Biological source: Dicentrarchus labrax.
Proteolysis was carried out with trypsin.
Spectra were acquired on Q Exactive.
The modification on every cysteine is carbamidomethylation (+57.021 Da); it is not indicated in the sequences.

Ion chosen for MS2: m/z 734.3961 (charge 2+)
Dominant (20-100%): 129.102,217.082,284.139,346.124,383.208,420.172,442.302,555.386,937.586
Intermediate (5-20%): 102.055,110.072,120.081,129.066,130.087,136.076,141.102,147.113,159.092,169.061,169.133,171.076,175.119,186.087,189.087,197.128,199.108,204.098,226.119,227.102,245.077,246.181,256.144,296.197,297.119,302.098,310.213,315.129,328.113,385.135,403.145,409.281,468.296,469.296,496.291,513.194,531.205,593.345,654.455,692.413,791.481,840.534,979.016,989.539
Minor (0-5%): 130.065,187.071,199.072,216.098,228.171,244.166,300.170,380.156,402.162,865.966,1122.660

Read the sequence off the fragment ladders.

The precursor has m/z 734.3961 and charge 2+, which gives a neutral mass of 1466.778 Da.

We read the y series from the C-terminus, starting from water plus a proton (19.018):
y1 147.113: +128.095 = K
y2 246.181: +99.068 = V
y4 442.302: +196.121 = a gap that may be P + V (this step gives no order)
y5 555.386: +113.084 = L/I
y6 654.455: +99.069 = V
y7 840.534: +186.079 = W
y8 937.586: +97.052 = P
y10 1122.660: +185.074 = a gap that may be A + N, or G + Q (this step gives no order)
Delta mass, final y ion to intact peptide (MH+): 345.12 = an unassigned stretch

b series, N-terminal residue first, counted from a proton (1.007):
b2 217.082: +216.075 = a gap that may be D + T, or E + S (this step gives no order)
b3 346.124: +129.042 = E
b4 403.145: +57.021 = G
b5 531.205: +128.060 = Q

The steps fix {216.075}EGQPWVL{196.121}VK, where a mass stands for residues that they leave open. Leu and Ile weigh the same, so both are written L.

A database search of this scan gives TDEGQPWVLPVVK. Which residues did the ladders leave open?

- TD: calculated 216.075, observed 216.075
- PV: calculated 196.121, observed 196.121
Peptide mass: 1466.777 Da (calculated).

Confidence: almost certain, 99%
Assignments: 147.113: y1+; 246.181: y2+; 442.302: y4+; 555.386: y5+; 654.455: y6+; 840.534: y7+; 937.586: y8+; 469.296: y8++; 1122.660: y10+; 217.082: b2+; 346.124: b3+; 403.145: b4+; 531.205: b5+; 129.102: y1-H2O+; 130.087: y1-NH3+; 228.171: y2-H2O+; 199.072: b2-H2O+; 328.113: b3-H2O+; 385.135: b4-H2O+; 513.194: b5-H2O+; 189.087: a2+; 169.061: int EG-H2O; 169.133: int PV-CO; 186.087: int GQ; 187.071: int EG; 197.128: int PV; 226.119: int QP; 245.077: int DE; 256.144: int PW-CO; 284.139: int PW; 296.197: int PVV; 297.119: int EGQ-H2O; 302.098: int DEG; 310.213: int VLP; 315.129: int EGQ; 383.208: int PWV; 409.281: int VLPV; 496.291: int PWVL; 593.345: int PWVLP; 692.413: int PWVLPV; 102.055: imm(E); 159.092: imm(W)